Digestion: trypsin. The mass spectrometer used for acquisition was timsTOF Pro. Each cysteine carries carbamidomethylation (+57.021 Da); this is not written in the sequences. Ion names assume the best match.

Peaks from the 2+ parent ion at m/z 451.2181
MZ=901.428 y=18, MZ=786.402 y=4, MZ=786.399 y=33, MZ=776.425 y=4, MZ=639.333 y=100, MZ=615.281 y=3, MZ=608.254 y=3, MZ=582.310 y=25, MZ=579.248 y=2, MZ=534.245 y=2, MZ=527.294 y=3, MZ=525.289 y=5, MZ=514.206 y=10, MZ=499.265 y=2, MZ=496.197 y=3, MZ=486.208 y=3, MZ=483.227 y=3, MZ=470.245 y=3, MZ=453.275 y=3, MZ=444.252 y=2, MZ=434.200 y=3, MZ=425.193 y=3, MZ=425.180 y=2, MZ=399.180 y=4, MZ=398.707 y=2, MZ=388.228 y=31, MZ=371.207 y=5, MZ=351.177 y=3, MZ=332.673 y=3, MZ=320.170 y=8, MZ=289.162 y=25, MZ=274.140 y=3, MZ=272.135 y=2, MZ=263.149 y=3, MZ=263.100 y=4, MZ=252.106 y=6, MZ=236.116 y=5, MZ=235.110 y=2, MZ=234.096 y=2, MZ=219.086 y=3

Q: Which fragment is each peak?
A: [(289.162, "y3 +GGR"), (388.228, "y4 +V"), (525.289, "y5 +H"), (263.149, "y5++"), (582.310, "y6 +G"), (639.333, "y7 +G"), (320.170, "y7++"), (786.402, "y8 +F"), (263.100, "b2 +N[Deamidated]F"), (514.206, "b5 +GGH"), (272.135, "y3-NH3"), (371.207, "y4-NH3"), (496.197, "b5-H2O"), (235.110, "a2"), (486.208, "a5"), (901.428, "precursor"), (351.177, "internal GGHV"), (399.180, "internal FGGH")]

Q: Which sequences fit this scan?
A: N[Deamidated]FGGHVGGR (prob. 99%)

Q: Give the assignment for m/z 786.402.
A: Peak m/z 786.402 -> y8: the last 8 residues (FGGHVGGR), charge 1+.

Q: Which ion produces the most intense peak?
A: Assignment for m/z 639.333: y7, i.e. the last 7 residues (GGHVGGR), charge 1+.

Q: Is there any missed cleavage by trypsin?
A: It has none.